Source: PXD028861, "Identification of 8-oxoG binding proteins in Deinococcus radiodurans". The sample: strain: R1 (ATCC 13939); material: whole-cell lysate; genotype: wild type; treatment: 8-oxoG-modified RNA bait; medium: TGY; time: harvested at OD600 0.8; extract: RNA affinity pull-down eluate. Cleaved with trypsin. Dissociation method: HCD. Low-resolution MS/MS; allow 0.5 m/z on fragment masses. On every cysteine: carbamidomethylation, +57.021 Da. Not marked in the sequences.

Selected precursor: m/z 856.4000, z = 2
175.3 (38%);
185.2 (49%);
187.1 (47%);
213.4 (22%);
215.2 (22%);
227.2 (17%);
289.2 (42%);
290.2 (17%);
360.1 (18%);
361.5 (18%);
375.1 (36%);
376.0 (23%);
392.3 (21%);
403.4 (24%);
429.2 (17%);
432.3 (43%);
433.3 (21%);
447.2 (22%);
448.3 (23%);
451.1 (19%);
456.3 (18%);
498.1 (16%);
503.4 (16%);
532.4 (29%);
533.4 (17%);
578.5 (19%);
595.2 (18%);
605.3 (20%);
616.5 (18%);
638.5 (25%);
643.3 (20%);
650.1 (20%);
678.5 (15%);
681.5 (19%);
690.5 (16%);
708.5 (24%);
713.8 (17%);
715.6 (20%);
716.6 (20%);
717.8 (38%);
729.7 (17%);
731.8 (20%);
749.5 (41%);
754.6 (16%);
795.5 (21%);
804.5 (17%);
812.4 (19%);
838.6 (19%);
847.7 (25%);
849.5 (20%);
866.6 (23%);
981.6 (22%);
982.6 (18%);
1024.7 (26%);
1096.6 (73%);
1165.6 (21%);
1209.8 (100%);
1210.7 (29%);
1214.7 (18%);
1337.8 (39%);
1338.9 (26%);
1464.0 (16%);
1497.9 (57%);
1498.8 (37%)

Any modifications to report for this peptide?
No modification to report.

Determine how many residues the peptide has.
15 residues long.

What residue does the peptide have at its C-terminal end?
That is arginine (R).

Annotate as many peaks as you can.
  175.3 y_1
  403.4 y_3
  708.5 y_6
  795.5 y_7
  866.6 y_8
  981.6 y_9
  1096.6 y_10
  1209.8 y_11
  605.3 y_11++
  1337.8 y_12
  1497.9 y_13
  749.5 y_13++
  215.2 b_2
  375.1 b_3
  503.4 b_4
  616.5 b_5
  690.5 y_6-H2O
  849.5 y_8-NH3
  187.1 a_2
  847.7 prec-H2O++
  1210.7 y_11 isotope
  1338.9 y_12 isotope
  1498.8 y_13 isotope

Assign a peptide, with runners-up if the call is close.
  TLCQLDDASYAALDR (high, 99%)